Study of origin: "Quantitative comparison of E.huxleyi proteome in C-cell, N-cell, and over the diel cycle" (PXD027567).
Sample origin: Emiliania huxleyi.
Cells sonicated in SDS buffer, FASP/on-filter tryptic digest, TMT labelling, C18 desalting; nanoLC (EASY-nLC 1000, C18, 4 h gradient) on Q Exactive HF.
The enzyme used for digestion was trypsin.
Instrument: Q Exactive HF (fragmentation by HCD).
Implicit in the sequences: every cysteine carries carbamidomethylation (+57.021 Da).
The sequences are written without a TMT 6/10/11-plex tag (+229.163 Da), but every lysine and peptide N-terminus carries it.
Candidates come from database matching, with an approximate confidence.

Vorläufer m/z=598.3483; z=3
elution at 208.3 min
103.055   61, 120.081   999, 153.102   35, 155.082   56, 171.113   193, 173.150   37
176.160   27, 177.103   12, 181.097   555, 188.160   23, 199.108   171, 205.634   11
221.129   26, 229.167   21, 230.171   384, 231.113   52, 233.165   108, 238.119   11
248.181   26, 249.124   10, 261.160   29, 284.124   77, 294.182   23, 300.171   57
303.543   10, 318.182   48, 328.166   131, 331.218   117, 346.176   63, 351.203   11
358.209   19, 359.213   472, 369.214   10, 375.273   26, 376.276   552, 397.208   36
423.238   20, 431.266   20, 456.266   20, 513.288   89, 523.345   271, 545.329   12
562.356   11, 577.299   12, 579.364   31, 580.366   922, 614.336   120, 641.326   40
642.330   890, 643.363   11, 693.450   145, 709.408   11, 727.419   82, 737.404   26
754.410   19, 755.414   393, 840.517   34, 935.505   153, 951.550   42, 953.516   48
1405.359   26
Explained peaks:
- 376.276: y_1
- 523.345: y_2
- 580.366: y_3
- 693.450: y_4
- 840.517: y_5
- 359.213: b_1
- 456.266: b_2
- 513.288: b_3
- 642.330: b_4
- 755.414: b_5
- 953.516: b_7
- 562.356: y_3-H2O
- 737.404: b_5-H2O
- 935.505: b_7-H2O
- 331.218: a_1
- 614.336: a_4
- 727.419: a_5
- 155.082: int(PG)
- 171.113: int(LG)
- 181.097: int(PT-H2O)
- 199.108: int(PT)
- 221.129: int(TF-CO)
- 231.113: int(TF-H2O)
- 233.165: int(FL-CO)
- 249.124: int(TF)
- 261.160: int(FL)
- 284.124: int(PGE)
- 318.182: int(FLG)
- 328.166: int(PTF-H2O)
- 346.176: int(PTF)
- 397.208: int(PGEI)
- 120.081: Imm-F
- 230.171: cleaved tag
Top hit: EPGEIPTFLGFK
Probability correct: 99%
Alternatives: -
Explained intensity: 92% | Bonds covered: 10 of 11 | Neutral mass: 1792.023 Da